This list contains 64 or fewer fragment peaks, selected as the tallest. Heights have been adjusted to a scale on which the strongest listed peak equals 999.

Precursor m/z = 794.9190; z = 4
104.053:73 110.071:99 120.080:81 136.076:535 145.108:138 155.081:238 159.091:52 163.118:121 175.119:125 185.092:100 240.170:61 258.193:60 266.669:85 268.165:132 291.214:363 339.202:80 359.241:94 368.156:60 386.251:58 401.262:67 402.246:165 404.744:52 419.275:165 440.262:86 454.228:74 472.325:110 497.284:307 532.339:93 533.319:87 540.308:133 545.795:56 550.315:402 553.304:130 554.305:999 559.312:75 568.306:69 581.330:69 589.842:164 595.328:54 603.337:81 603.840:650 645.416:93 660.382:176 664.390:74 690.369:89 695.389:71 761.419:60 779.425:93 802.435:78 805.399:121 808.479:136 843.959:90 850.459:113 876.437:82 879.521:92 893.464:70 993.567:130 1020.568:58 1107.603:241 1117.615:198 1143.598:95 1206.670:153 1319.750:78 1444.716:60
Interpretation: (itraq4)-K(itraq4)DLYANNVLSGGTTMYPGIADR(cit)MQK(itraq4)
Probability: 90%
PTMs: an iTRAQ 4-plex tag on the N-terminus, an iTRAQ 4-plex tag on K1, citrullination on R22 and an iTRAQ 4-plex tag on K25 | Formula: C130[13C]9H226N35[15N]3O42S2 | Calculated monoisotopic mass: 3175.6371 Da | Explained intensity: 71% | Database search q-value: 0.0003 | Measured neutral mass: 3175.647 Da | Residues whose order the peaks leave open: K1-D2, S10-I19, A20-R22
Labelled peaks:
* 104.053 = imm(M)
* 136.076 = imm(Y)
* 145.108 = tag ion
* 155.081 = int(PG)
* 266.669 = b2(2+)
* 268.165 = int(PGI)
* 291.214 = y1
* 339.202 = int(PGIA)
* 401.262 = y2-H2O
* 402.246 = y2-NH3
* 404.744 = b4(2+)
* 419.275 = y2
* 440.262 = b5(2+)
* 454.228 = int(PGIAD)
* 497.284 = b6(2+)
* 532.339 = b2
* 545.795 = b7-NH3(2+)
* 550.315 = y3
* 554.305 = b7(2+)
* 595.328 = b8-NH3(2+)
* 603.840 = b8(2+)
* 645.416 = b3
* 660.382 = b9(2+)
* 690.369 = y4-NH3
* 695.389 = b10-NH3(2+)
* 802.435 = b13-H2O(2+)
* 805.399 = y5-NH3
* 808.479 = b4
* 879.521 = b5
* 893.464 = y6
* 993.567 = b6
* 1107.603 = b7
* 1143.598 = y9-NH3
* 1206.670 = b8
* 1319.750 = b9

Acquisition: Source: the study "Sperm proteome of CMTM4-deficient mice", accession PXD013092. The sample was taken from Mus musculus. Cleaved with trypsin. Mass spectrometer: Q Exactive.